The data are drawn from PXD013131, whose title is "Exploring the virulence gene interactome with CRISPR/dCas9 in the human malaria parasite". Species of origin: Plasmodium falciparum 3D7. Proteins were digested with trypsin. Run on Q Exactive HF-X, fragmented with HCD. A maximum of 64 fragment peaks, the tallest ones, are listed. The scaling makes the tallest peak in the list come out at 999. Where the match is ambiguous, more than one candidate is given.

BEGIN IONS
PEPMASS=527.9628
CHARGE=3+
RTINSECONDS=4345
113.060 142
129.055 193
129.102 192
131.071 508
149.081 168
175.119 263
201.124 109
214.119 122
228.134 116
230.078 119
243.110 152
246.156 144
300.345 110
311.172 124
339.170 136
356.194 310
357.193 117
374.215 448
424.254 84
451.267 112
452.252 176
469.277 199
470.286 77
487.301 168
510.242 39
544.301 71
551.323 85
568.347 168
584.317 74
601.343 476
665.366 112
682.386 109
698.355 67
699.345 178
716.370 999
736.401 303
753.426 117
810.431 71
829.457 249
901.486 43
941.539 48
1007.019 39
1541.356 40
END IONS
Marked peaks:
175.119,y1
246.156,y2
374.215,y3
487.301,y4
601.343,y5
716.370,y6
829.457,y7
243.110,b2
356.194,b3
469.277,b4
568.347,b5
682.386,b6
753.426,b7
357.193,y3-NH3
584.317,y5-NH3
698.355,y6-H2O
699.345,y6-NH3
339.170,b3-NH3
451.267,b4-H2O
452.252,b4-NH3
551.323,b5-NH3
665.366,b6-NH3
736.401,b7-NH3
214.119,VN internal
228.134,NI internal
230.078,DN internal
Proposed peptide: QNIIVNALDNIQAR
Probability correct: 99%
Modifications: none
Chemical formula: C67H116N22O22
Precursor error: +2.0 ppm
From protein: E1 ubiquitin-activating enzyme (PF3D7_1225800, Q8I5F9)
Protein positions: 621-634
Protein's organism: Plasmodium falciparum
Residues the ladder does not order: Q1-N2